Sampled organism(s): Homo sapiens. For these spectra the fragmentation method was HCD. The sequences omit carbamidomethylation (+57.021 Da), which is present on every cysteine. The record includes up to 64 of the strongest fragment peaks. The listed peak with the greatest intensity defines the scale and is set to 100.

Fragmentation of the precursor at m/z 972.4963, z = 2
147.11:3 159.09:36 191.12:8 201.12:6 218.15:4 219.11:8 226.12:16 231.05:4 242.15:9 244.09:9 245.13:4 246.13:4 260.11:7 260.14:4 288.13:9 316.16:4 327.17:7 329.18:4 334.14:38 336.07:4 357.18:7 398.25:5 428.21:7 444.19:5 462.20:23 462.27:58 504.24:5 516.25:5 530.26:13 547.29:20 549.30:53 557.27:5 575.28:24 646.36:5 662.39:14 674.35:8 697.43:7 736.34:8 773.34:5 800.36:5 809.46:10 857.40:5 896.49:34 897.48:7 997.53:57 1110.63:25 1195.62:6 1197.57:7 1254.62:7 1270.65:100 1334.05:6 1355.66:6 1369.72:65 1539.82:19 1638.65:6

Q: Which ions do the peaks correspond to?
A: y(1) (147.11) | y(2) (218.15) | y(4) (462.27) | y(5) (549.30) | y(6) (662.39) | y(7) (809.46) | y(8) (896.49) | y(9) (997.53) | y(10) (1110.63) | y(11) (1270.65) | y(12) (1369.72) | y(14) (1539.82) | b(2) (219.11) | b(3) (334.14) | b(5) (462.20) | b(6) (575.28) | b(7) (674.35) | y(2)-NH3 (201.12) | b(5)-H2O (444.19) | b(6)-H2O (557.27) | a(2) (191.12) | a(6) (547.29) | a(7) (646.36) | internal-AGL (242.15) | internal-DAG (244.09) | internal-PF (245.13) | internal-VC (260.11) | internal-PFA (316.16) | internal-DAGL (357.18)

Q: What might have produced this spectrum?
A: FADAGLVCITSFISPFAK
Assignment confidence: 0.99

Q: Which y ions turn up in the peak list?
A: y1, y2, y4, y5, y6, y7, y8, y9, y10, y11, y12 and y14.

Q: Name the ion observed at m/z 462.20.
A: The peak at m/z 462.20 belongs to b(5), i.e. the first 5 residues (FADAG), charge 1+.

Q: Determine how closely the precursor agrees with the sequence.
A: Error in ppm: -4.2 (calculated m/z 972.5004).